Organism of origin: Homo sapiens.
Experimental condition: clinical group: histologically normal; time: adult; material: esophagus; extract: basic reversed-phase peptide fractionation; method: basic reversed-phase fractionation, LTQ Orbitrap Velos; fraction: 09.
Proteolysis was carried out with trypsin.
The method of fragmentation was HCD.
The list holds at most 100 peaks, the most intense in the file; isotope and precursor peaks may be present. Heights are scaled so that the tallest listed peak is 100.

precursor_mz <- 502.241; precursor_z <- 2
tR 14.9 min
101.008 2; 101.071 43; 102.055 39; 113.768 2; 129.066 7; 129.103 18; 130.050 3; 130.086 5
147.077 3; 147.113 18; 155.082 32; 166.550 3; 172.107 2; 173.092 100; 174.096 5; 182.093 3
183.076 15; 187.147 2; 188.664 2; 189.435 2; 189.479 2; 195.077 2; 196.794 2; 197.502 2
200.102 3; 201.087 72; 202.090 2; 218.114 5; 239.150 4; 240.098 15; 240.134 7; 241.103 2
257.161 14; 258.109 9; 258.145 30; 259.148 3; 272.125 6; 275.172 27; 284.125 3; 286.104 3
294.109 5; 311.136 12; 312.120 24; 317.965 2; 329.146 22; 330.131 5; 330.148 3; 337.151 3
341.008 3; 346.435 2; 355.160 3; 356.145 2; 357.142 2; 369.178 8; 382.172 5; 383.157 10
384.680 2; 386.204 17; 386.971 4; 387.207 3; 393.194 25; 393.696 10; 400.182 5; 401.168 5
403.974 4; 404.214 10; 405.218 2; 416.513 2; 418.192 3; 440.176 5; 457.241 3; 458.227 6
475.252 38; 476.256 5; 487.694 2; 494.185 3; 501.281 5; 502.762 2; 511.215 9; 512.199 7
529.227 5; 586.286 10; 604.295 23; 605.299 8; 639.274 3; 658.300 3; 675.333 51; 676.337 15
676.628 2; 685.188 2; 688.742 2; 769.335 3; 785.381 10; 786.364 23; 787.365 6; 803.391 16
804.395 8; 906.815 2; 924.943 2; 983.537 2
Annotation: y1 +K at 147.113, y2 +Q at 275.172, y3 +E at 404.214, y4 +A at 475.252, y5 +E at 604.295, y6 +A at 675.333, y7 +Q at 803.391, b2 +AE at 201.087, b3 +Q at 329.146, b4 +A at 400.182, b5 +E at 529.227, y1-H2O at 129.103, y1-NH3 at 130.086, y2-H2O at 257.161, y2-NH3 at 258.145, y3-H2O at 386.204, y4-H2O at 457.241, y4-NH3 at 458.227, y5-H2O at 586.286, y6-NH3 at 658.300, y7-H2O at 785.381, y7-NH3 at 786.364, y7-H2O^2+ at 393.194, b2-H2O at 183.076, b3-H2O at 311.136, b3-NH3 at 312.120, b4-H2O at 382.172, b4-NH3 at 383.157, b5-H2O at 511.215, b5-NH3 at 512.199, a2 at 173.092, int(QA-CO) at 172.107, int(QA) at 200.102, int(EQ-H2O) at 240.098, int(EQ) at 258.109, int(AEA) at 272.125, int(EAE) at 330.131, int(AEAE) at 401.168, immonium Q at 101.071, immonium E at 102.055, a2 iso1 at 174.096, b2 iso1 at 202.090, int(EQ-H2O) iso1 at 241.103, y2-NH3 iso1 at 259.148, b3 iso1 at 330.148, y3-H2O iso1 at 387.207, y7-H2O^2+ iso1 at 393.696, y3 iso1 at 405.218, y4 iso1 at 476.256, y5 iso1 at 605.299, y6 iso1 at 676.337, y7-NH3 iso1 at 787.365, y7 iso1 at 804.395
Best candidate: AEQAEAEQK
ID confidence: very high
Modifications: none
Theoretical neutral mass: 1002.4618 Da
Intensity explained: 83%
Neutral mass: 1002.467 Da